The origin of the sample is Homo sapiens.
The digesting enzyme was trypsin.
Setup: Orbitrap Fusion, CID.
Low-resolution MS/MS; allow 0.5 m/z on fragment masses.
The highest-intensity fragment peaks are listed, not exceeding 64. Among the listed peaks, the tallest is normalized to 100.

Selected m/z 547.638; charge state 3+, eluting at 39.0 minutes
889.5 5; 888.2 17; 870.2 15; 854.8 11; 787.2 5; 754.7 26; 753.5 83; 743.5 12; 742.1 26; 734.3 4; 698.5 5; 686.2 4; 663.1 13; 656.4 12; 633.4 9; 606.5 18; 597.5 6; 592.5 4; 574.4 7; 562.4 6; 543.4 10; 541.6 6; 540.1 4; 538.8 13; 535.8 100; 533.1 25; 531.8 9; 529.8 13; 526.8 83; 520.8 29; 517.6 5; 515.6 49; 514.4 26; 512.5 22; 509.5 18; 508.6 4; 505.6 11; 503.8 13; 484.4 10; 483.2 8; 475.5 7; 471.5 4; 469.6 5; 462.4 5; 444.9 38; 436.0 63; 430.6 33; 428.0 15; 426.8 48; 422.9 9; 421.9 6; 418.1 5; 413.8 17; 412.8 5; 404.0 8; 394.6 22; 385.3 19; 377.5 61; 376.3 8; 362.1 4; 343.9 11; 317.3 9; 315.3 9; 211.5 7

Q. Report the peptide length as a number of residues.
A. The peptide has 13 residues.

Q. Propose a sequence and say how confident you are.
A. [TMT6plex]-M[Oxidation]HDGTTPLILAAR, probability 99%

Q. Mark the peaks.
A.
- y3, 317.3
- y4, 430.6
- y5, 543.4
- y6, 656.4
- y7, 753.5
- y7^2, 377.5
- y8, 854.8
- b2, 514.4
- b3^2, 315.3
- b4^2, 343.9
- b5^2, 394.6
- b6^2, 444.9
- b9^2, 606.5
- b10^2, 663.1
- b11^2, 698.5
- b12^2, 734.3
- y9-18^2, 469.6
- b6-18^2, 436.0
- b7-18^2, 484.4
- b9-18^2, 597.5
- y7 iso1, 754.7

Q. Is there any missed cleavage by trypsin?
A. No missed cleavages.

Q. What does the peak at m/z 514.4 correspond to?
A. m/z 514.4: b2, the first 2 residues (MH), charge 1+.

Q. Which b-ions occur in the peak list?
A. b2, b3, b4, b5, b6, b9, b10, b11 and b12.